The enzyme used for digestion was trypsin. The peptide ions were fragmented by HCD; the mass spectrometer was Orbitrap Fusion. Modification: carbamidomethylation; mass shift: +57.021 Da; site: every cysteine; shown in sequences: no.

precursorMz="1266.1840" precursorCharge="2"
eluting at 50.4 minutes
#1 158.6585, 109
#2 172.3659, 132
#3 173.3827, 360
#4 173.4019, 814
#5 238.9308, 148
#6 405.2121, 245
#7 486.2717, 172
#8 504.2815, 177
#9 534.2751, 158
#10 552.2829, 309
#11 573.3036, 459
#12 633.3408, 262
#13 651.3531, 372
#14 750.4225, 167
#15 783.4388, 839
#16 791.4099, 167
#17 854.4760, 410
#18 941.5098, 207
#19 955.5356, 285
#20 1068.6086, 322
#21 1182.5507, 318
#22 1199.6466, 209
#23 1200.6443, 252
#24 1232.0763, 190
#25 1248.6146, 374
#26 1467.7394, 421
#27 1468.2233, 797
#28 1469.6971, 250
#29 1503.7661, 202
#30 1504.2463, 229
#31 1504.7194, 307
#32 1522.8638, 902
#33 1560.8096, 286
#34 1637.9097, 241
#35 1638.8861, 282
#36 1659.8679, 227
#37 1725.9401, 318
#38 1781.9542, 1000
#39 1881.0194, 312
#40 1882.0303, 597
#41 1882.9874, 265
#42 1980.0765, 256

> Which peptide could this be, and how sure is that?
{"FVSFAVVGSDPILMLTAPIPATER": 0.99}

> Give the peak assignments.
405.2121: y3, 573.3036: y5, 783.4388: y7, 854.4760: y8, 955.5356: y9, 1068.6086: y10, 1199.6466: y11, 1522.8638: y14, 1637.9097: y15, 1781.9542: y17, 1881.0194: y18, 1980.0765: y19, 552.2829: b5, 651.3531: b6, 750.4225: b7, 534.2751: b5-H2O, 633.3408: b6-H2O, 1200.6443: y11 isotope, 1882.0303: y18 isotope

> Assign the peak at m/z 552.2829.
m/z 552.2829 = b5; the first 5 residues (FVSFA), charge 1+.